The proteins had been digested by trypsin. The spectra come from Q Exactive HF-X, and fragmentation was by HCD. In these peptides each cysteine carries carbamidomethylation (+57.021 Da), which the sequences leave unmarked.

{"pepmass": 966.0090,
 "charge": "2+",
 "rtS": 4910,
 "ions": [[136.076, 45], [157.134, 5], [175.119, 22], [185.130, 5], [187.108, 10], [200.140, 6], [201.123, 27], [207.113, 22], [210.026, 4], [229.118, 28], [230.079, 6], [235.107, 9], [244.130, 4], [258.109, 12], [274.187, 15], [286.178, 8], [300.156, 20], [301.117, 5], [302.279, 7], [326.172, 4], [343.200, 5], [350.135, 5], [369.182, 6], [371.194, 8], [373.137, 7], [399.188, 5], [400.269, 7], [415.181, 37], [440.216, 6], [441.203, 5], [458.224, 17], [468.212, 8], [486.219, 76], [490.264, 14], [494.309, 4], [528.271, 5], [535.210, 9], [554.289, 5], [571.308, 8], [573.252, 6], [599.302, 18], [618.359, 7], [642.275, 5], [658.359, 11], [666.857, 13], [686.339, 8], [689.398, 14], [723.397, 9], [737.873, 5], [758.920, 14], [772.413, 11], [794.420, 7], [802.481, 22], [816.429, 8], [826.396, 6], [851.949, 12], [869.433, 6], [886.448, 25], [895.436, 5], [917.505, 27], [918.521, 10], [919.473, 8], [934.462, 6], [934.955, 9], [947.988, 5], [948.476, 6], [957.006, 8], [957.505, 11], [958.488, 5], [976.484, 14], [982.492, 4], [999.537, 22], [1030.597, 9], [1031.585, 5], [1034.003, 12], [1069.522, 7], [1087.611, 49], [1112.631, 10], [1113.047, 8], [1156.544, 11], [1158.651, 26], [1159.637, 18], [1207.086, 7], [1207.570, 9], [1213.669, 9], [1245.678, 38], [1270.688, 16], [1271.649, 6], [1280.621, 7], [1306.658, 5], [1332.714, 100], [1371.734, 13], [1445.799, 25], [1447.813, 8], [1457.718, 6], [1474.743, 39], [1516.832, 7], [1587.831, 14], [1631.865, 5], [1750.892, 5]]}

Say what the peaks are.
175.119 y1; 274.187 y2; 490.264 y4; 802.481 y7; 917.505 y8; 1030.597 y9; 1087.611 y10; 1158.651 y11; 1245.678 y12; 1332.714 y13; 666.857 y13²⁺; 1445.799 y14; 723.397 y14²⁺; 1516.832 y15; 758.920 y15²⁺; 1631.865 y16; 816.429 y16²⁺; 851.949 y17²⁺; 229.118 b2; 300.156 b3; 415.181 b4; 486.219 b5; 599.302 b6; 686.339 b7; 571.308 y11-NH3²⁺; 468.212 b5-H2O; 826.396 b9-H2O; 201.123 a2; 458.224 a5; 957.006 precursor-H2O²⁺; 957.505 precursor-NH3²⁺; 157.134 int(LA-CO); 185.130 int(LA); 258.109 int(ADA); 371.194 int(LADA)

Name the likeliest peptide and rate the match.
DLADAISSAGIDVAK[Methyl]SEVR
Assignment confidence: high, 98%
Other contenders: none